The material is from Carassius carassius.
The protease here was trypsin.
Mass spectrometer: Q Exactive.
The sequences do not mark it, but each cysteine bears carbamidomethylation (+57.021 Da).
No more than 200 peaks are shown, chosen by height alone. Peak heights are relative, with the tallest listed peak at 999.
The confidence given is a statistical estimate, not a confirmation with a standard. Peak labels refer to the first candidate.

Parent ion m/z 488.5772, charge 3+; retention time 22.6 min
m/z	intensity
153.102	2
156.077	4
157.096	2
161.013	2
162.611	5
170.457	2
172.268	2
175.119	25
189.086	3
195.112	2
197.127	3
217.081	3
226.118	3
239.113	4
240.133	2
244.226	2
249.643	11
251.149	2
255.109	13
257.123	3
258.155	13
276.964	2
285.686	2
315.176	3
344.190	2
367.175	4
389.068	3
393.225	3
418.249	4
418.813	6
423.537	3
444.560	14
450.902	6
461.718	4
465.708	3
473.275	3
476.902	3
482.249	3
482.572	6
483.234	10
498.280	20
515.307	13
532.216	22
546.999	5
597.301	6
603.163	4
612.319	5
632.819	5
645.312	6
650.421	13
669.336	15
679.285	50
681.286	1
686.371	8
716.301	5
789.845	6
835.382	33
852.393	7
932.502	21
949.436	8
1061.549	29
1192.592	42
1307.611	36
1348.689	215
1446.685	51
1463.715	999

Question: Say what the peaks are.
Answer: 175.119 y1; 249.643 y4-17^2; 255.109 b2-17; 258.155 y4^2; 315.176 y5^2; 393.225 y7^2; 418.249 y3; 482.572 parent-18^3; 498.280 y4-17; 515.307 y4; 532.216 b4; 612.319 y5-17; 645.312 b11^2; 669.336 y6-17; 679.285 b5; 686.371 y6; 835.382 b7; 932.502 y8; 949.436 b8; 1061.549 y9; 1192.592 y10; 1348.689 y11; 1463.715 parent

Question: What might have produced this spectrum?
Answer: DRMEFVGNPSRR
Confidence in the match: 0.99